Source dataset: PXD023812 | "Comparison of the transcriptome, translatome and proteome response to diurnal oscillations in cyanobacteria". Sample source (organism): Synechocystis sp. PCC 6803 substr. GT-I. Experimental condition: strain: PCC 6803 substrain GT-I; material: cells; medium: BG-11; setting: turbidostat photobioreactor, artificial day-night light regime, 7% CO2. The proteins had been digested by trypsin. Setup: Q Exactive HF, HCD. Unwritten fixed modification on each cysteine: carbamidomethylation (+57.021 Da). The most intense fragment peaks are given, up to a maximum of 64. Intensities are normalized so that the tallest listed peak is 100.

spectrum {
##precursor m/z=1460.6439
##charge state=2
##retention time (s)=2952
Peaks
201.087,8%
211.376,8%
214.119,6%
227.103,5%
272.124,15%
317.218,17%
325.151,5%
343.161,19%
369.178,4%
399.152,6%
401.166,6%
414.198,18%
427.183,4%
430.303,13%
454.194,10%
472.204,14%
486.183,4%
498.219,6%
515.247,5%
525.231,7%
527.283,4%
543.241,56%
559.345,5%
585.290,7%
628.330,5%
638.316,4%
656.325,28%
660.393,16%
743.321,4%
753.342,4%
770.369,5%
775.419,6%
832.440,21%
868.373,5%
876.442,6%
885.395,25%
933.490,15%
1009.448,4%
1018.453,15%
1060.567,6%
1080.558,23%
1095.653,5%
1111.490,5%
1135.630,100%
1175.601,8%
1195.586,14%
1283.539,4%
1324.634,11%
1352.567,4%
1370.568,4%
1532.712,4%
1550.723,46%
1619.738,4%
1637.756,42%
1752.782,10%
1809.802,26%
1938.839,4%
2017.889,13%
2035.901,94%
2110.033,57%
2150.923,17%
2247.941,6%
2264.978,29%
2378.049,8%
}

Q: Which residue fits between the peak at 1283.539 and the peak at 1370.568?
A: The gap amounts to 87.029; the matching residue is serine (S) at residue mass 87.032.

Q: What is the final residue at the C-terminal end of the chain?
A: The residue is lysine (K).

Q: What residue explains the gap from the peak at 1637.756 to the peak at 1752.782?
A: Peak-to-peak difference 115.026; matches aspartate (D), residue mass 115.027.

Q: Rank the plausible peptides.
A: AAAEAEINDPEGDSPEEDFTGDTELGLK
ID confidence: 99%

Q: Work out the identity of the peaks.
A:
| m/z | ion |
|---|---|
| 201.087 | internal AE |
| 214.119 | b3 |
| 227.103 | internal PE |
| 272.124 | internal AAE |
| 317.218 | y3 |
| 325.151 | b4-H2O |
| 343.161 | b4 |
| 399.152 | internal DPEG |
| 401.166 | internal AEAE |
| 414.198 | b5 |
| 430.303 | y4 |
| 472.204 | internal EIND |
| 486.183 | internal PEGDS |
| 515.247 | a6 |
| 525.231 | b6-H2O |
| 543.241 | b6 |
| 559.345 | y5 |
| 628.330 | a7 |
| 638.316 | b7-H2O |
| 656.325 | b7 |
| 660.393 | y6 |
| 753.342 | b8-NH3 |
| 770.369 | b8 |
| 775.419 | y7 |
| 832.440 | y8 |
| 868.373 | b9-NH3 |
| 885.395 | b9 |
| 933.490 | y9 |
| 1009.448 | y19-H2O^2 |
| 1018.453 | y19^2 |
| 1080.558 | y10 |
| 1111.490 | b11 |
| 1195.586 | y11 |
| 1283.539 | b13 |
| 1324.634 | y12 |
| 1352.567 | b14-H2O |
| 1370.568 | b14 |
| 1532.712 | y14-H2O |
| 1550.723 | y14 |
| 1619.738 | y15-H2O |
| 1637.756 | y15 |
| 1752.782 | y16 |
| 1809.802 | y17 |
| 1938.839 | y18 |
| 2017.889 | y19-H2O |
| 2035.901 | y19 |
| 2150.923 | y20 |
| 2247.941 | y21-NH3 |
| 2264.978 | y21 |
| 2378.049 | y22 |